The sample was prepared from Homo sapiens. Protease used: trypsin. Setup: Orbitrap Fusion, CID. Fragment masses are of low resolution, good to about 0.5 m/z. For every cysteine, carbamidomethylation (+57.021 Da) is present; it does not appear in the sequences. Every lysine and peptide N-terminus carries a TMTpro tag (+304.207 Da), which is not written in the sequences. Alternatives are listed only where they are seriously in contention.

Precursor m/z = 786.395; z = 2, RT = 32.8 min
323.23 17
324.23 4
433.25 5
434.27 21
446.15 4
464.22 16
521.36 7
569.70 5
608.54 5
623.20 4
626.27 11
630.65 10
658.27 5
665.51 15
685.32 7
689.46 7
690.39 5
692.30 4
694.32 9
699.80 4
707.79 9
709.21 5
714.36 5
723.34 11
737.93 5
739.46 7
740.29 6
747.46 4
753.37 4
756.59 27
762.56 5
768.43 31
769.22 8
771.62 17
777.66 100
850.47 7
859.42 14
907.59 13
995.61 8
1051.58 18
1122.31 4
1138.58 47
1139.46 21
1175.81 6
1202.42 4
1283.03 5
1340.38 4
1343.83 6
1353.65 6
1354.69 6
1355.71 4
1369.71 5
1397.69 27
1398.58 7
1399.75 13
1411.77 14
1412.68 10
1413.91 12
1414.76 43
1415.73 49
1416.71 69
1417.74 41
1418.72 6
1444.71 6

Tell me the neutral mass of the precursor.
The neutral mass is 1570.775 Da, from (m/z − 1.00728) × 2.

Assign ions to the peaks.
434.27: b_1, 464.22: y_4-H2O, 569.70: y_12++, 626.27: y_6, 665.51: b_4, 694.32: a_5, 777.66: p-H2O++, 850.47: y_8, 859.42: b_6, 907.59: y_9, 1051.58: y_11, 1138.58: y_12, 1139.46: y_12 isotope, 1369.71: a_12, 1397.69: b_12, 1398.58: b_12 isotope

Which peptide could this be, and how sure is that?
1. ESGSGHSSGLGHR	0.99

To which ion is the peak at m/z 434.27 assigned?
The annotation at m/z 434.27 is b_1, which stands for the first residue (E), charge 1+.

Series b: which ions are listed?
b1, b4, b6 and b12.

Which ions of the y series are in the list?
y6, y8, y9, y11 and y12.